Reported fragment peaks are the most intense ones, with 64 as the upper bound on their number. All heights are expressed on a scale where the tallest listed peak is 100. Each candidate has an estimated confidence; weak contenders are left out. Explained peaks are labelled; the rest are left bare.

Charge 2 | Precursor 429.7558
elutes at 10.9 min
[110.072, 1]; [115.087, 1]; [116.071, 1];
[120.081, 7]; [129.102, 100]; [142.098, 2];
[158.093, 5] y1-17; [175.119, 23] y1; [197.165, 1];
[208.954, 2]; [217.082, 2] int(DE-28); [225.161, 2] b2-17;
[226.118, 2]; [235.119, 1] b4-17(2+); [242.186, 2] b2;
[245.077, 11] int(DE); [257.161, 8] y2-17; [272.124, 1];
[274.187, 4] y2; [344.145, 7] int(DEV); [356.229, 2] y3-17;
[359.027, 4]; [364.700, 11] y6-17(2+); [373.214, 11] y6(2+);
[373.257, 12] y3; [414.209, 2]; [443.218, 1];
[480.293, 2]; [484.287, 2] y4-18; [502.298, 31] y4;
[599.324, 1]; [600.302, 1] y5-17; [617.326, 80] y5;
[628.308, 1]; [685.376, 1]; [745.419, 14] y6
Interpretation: LKDEVVR
Assignment confidence: probable
Runners-up: KINQDIK [outside chance]
Formula: C37H67N11O12; Mass error: -0.0 ppm; Share of listed intensity explained: 63%; Backbone bonds with an ion: 6 of 6; Measured neutral mass: 857.497 Da; Order not shown by the fragments: none

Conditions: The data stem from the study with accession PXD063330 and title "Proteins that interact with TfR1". This one is from Homo sapiens. The study investigates noncanonical nuclear functions of transferrin receptor 1 (TfR1), including its interaction with p53 and regulation of nucleotide excision repair genes. To find TfR1 interaction partners, cells stably expressing Flag-tagged TfR1 were subjected to anti-Flag immunoprecipitation, and co-precipitated proteins were identified by LC-MS/MS. Anti-Flag immunoprecipitation from Flag-TfR1 stably transfected cells; proteins separated on silver-stained gel, excised, destained, reduced (DTT), alkylated (iodoacetamide), trypsin digested overnight; nanoLC-MS/MS on Q Exactive. Experimental condition: material: cell lysate immunoprecipitate; genotype: stable Flag-TfR1 expression; treatment: anti-Flag pull-down (bait Flag-TfR1); extract: anti-Flag immunoprecipitation, gel-excised tryptic digest. Digestion: trypsin. Instrument: Q Exactive, HCD.